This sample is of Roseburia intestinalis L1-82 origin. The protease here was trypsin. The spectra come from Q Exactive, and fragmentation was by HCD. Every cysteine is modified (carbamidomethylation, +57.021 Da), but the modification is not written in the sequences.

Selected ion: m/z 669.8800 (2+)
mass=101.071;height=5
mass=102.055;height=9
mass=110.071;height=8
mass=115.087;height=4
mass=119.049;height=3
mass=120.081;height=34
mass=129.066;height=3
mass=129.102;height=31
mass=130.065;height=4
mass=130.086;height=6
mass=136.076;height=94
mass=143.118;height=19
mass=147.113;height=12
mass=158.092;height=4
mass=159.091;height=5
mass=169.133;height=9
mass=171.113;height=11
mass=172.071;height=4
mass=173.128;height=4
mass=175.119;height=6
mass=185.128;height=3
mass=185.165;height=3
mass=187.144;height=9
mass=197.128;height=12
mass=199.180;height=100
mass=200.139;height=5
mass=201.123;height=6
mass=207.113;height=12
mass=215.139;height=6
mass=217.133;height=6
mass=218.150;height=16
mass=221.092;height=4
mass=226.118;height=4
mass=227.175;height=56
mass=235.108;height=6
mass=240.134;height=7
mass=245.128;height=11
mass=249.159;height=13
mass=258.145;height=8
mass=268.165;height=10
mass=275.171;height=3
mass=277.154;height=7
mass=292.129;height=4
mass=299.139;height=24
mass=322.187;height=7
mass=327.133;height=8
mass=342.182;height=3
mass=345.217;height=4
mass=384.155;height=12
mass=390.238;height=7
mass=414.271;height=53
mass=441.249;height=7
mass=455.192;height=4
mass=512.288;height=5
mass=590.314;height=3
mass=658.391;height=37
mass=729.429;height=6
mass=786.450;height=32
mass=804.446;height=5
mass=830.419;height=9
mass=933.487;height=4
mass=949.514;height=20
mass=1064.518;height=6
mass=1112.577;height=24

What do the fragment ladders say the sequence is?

The precursor has m/z 669.8800 and charge 2+, which gives a neutral mass of 1337.745 Da.

Reading the y ions from the C-terminus, with water plus a proton (19.018) as the start:
y1 147.113: +128.095 = K
y2 218.150: +71.037 = A
y4 414.271: +196.121 = a mass that would fit P + V
y6 658.391: +244.120 = a mass that would fit F + P, or L/I + M
y7 729.429: +71.038 = A
y8 786.450: +57.021 = G
y9 949.514: +163.064 = Y
y10 1112.577: +163.063 = Y
Interval from the last y ion to the full peptide (MH+): 226.18 = a gap consistent with L/I + L/I

b ladder from the N-terminus, baseline proton = 1.007:
b2 227.175: +226.168 = a gap consistent with L/I + L/I
b3 390.238: +163.063 = Y

These singly charged ions give only part of the sequence: <gap 226.168>YYGA<gap 244.120><gap 196.121>AK.

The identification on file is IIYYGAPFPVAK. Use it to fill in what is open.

226.168 Da is II, whose residues add up to 226.168.
244.120 Da is PF, whose residues add up to 244.121.
196.121 Da is PV, whose residues add up to 196.121.
Its calculated mass is 1337.738 Da, and the precursor gives 1337.745.

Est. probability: 0.99
Fragment matches: 101.071 is internal GA-CO | 120.081 is immonium F | 129.066 is internal GA | 129.102 is y1-H2O+ | 130.086 is y1-NH3+ | 136.076 is immonium Y | 143.118 is internal VA-CO | 147.113 is y1+ | 169.133 is internal PV-CO | 171.113 is internal VA | 197.128 is internal PV | 199.180 is a2+ | 200.139 is y2-H2O+ | 201.123 is y2-NH3+ | 217.133 is internal PF-CO | 218.150 is y2+ | 221.092 is internal YG | 226.118 is internal GAP | 227.175 is b2+ | 245.128 is internal PF | 249.159 is internal IY-CO | 268.165 is internal PVA | 277.154 is internal IY | 292.129 is internal YGA | 299.139 is internal YY-CO | 327.133 is internal YY | 342.182 is internal PFP | 384.155 is internal YYG | 390.238 is b3+ | 414.271 is y4+ | 441.249 is internal PFPV | 455.192 is internal YYGA | 512.288 is internal PFPVA | 658.391 is y6+ | 729.429 is y7+ | 786.450 is y8+ | 949.514 is y9+ | 1112.577 is y10+